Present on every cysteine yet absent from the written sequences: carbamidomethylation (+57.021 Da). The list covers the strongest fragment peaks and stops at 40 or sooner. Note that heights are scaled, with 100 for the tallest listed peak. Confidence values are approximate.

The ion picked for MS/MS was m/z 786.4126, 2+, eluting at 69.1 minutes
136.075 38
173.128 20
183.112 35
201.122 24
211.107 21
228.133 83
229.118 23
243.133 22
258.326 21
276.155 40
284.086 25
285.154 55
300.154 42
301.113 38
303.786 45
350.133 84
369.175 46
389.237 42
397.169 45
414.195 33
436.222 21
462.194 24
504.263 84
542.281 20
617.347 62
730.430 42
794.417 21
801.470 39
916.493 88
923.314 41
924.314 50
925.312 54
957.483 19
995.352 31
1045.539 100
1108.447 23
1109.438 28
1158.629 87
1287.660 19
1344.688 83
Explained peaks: 276.155: y2 | 389.237: y3 | 504.263: y4 | 617.347: y5 | 730.430: y6 | 801.470: y7 | 916.493: y8 | 1045.539: y9 | 1158.629: y10 | 1287.660: y11 | 1344.688: y12 | 228.133: b2 | 285.154: b3 | 414.195: b4 | 211.107: b2-NH3 | 397.169: b4-NH3 | 201.122: int(ID-CO) | 229.118: int(ID) | 243.133: int(EL) | 300.154: int(GEL) | 301.113: int(NGE)
What it could be:
1. LNGELEDALIDLEK, 0.99
PTMs: none; Formula: C68H114N16O26; Monoisotopic mass: 1570.8090 Da; Error: +1.0 ppm; Backbone bonds with an ion: 11 of 13; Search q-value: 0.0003; Observed mass: 1570.811 Da; Order taken from the database: L1-N2, E13-K14

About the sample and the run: The sample material stems from Actinia fragacea. Sample details: extract: SDT buffer protein extract, trypsin digest. Enzymatic digestion was performed using trypsin. Fragment spectra were generated by HCD and measured on Q Exactive HF.